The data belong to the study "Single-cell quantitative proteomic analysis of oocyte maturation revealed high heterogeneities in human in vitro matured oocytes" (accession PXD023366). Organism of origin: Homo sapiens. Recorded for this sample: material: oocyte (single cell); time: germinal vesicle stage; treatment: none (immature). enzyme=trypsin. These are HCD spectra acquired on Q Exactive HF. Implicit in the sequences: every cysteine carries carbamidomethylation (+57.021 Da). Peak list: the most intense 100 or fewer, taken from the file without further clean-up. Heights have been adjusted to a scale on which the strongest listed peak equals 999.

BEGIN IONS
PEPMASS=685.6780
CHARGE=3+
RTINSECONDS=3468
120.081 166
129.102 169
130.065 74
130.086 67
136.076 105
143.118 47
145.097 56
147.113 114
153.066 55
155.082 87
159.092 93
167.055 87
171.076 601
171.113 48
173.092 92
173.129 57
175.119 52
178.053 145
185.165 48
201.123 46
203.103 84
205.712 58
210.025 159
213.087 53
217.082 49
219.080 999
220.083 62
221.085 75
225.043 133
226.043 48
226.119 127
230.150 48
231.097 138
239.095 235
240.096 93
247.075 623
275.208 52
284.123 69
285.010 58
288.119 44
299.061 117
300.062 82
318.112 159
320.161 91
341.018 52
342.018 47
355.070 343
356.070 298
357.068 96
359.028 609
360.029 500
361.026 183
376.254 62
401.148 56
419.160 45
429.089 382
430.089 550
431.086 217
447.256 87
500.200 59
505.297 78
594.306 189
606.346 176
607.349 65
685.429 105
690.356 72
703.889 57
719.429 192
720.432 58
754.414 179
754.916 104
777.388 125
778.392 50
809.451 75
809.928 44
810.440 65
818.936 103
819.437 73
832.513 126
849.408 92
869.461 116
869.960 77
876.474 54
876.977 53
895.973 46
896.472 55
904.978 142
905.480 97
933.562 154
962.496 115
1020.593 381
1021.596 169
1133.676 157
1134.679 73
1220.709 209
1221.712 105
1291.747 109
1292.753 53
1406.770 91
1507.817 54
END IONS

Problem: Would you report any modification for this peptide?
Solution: No, none.

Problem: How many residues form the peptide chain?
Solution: Length: 19 residues.

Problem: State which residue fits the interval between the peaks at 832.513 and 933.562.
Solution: The separation is 101.049, consistent with threonine (T) at residue mass 101.048.

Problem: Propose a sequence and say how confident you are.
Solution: DMATETDASLSTLLTETKK, 0.99

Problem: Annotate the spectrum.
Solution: y(1)-H2O = 129.102, y(1)-NH3 = 130.086, y(1) = 147.113, a(2) = 219.080, a(2) M+1 = 220.083, b(2) = 247.075, y(2) = 275.208, int. TDA = 288.119, b(3) = 318.112, y(3) = 376.254, b(4)-H2O = 401.148, b(4) = 419.160, y(4) = 505.297, y(5) = 606.346, y(5) M+1 = 607.349, y(13)(2+) = 703.889, y(6) = 719.429, y(6) M+1 = 720.432, y(14)(2+) = 754.414, y(14)(2+) M+1 = 754.916, y(15)-H2O(2+) = 809.928, y(15)(2+) = 818.936, y(15)(2+) M+1 = 819.437, y(7) = 832.513, y(16)(2+) = 869.461, y(16)(2+) M+1 = 869.960, y(17)-H2O(2+) = 895.973, y(17)-NH3(2+) = 896.472, y(17)(2+) = 904.978, y(17)(2+) M+1 = 905.480, y(8) = 933.562, y(9) = 1020.593, y(9) M+1 = 1021.596, y(10) = 1133.676, y(10) M+1 = 1134.679, y(11) = 1220.709, y(11) M+1 = 1221.712, y(12) = 1291.747, y(12) M+1 = 1292.753, y(13) = 1406.770, y(14) = 1507.817

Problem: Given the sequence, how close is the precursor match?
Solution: The mass error is +1.6 ppm, as the calculated m/z is 685.6769.

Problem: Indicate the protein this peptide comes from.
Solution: Tudor and KH domain-containing protein (TDRKH, Q9Y2W6), residues 511 to 529.